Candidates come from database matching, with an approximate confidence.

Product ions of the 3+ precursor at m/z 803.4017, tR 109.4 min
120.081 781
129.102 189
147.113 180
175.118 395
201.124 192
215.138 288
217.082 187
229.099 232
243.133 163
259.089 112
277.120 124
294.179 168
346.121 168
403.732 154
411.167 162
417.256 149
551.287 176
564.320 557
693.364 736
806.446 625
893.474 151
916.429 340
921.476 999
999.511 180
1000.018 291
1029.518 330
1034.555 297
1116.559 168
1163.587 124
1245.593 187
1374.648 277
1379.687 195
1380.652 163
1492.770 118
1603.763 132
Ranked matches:
  C[Pyro-carbamidomethyl]LGPPSAHLLSEELDLEFNKR (0.70)
Measured neutral mass: 2407.183 Da
What each peak is:
120.081 immonium F
175.118 y(1)
201.124 int LS
215.138 int EL-CO
217.082 int SE
229.099 a(2)
243.133 int EL
259.089 int EE
277.120 int EF
346.121 int SEE
403.732 y(6)++
411.167 b(4)
417.256 y(3)
564.320 y(4)
693.364 y(5)
806.446 y(6)
916.429 b(9)
921.476 y(7)
999.511 y(17)++
1000.018 y(17)++ iso1
1029.518 b(10)
1034.555 y(8)
1116.559 b(11)
1163.587 y(9)
1245.593 b(12)
1374.648 b(13)
1379.687 y(11)
1492.770 y(12)

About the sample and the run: The origin of the sample is Rattus norvegicus. Digestion: trypsin. Measured on Q Exactive.